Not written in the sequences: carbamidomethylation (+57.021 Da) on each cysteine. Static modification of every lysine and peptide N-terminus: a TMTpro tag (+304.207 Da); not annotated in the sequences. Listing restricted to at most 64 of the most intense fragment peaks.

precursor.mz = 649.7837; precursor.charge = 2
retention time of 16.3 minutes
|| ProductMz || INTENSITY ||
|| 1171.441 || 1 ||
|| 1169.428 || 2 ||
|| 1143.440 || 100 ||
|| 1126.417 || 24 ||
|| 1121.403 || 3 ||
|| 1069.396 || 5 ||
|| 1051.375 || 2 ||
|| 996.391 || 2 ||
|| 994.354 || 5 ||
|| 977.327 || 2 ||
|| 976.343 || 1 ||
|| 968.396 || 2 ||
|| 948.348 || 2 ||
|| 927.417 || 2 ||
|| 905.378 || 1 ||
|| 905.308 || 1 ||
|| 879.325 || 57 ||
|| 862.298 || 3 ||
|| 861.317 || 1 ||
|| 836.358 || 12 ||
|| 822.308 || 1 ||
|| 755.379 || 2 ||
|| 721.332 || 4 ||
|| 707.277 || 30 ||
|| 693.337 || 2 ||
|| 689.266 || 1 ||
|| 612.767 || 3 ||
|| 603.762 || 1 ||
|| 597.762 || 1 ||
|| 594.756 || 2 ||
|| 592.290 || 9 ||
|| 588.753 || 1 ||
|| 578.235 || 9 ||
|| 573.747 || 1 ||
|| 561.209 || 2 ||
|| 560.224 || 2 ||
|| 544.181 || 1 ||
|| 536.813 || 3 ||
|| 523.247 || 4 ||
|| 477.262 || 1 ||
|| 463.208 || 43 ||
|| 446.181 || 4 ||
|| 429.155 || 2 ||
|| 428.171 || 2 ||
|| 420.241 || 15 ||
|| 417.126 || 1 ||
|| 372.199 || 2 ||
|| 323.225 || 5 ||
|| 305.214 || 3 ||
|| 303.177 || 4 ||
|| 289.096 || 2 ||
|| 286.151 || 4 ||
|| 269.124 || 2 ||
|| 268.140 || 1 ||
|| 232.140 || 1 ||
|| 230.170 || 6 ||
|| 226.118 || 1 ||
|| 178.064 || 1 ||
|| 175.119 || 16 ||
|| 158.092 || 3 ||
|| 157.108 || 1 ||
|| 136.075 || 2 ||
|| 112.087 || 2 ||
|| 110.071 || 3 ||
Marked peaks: 175.119 [y1+] | 303.177 [y2+] | 463.208 [y3+] | 578.235 [y4+] | 707.277 [y5+] | 822.308 [y6+] | 879.325 [y7+] | 420.241 [b1+] | 477.262 [b2+] | 592.290 [b3+] | 721.332 [b4+] | 836.358 [b5+] | 996.391 [b6+] | 157.108 [y1-H2O+] | 158.092 [y1-NH3+] | 286.151 [y2-NH3+] | 446.181 [y3-NH3+] | 560.224 [y4-H2O+] | 561.209 [y4-NH3+] | 689.266 [y5-H2O+] | 861.317 [y7-H2O+] | 862.298 [y7-NH3+] | 693.337 [a4+] | 968.396 [a6+] | 289.096 [int CQ] | 417.126 [int GDED] | 112.087 [imm. R-NH3] | 305.214 [cleaved tag]
Match: N[+0.9840]GDEDCQR - 0.99
Mods: deamidation on N1 | Calculated mass: 1297.5529 Da | Backbone bonds with an ion: 7 of 7 | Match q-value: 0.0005 | Source protein: La-related protein 1 (Larp1, Q6ZQ58) | Protein positions: 206-213 | Organism: Mus musculus

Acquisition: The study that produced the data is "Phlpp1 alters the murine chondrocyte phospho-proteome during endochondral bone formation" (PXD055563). The sample was obtained from Mus musculus. Recorded for this sample: material: chondrocytes; extract: total protein (unenriched); fraction: 08. The proteins were cleaved with trypsin. The mass spectrometer was Orbitrap Fusion Lumos.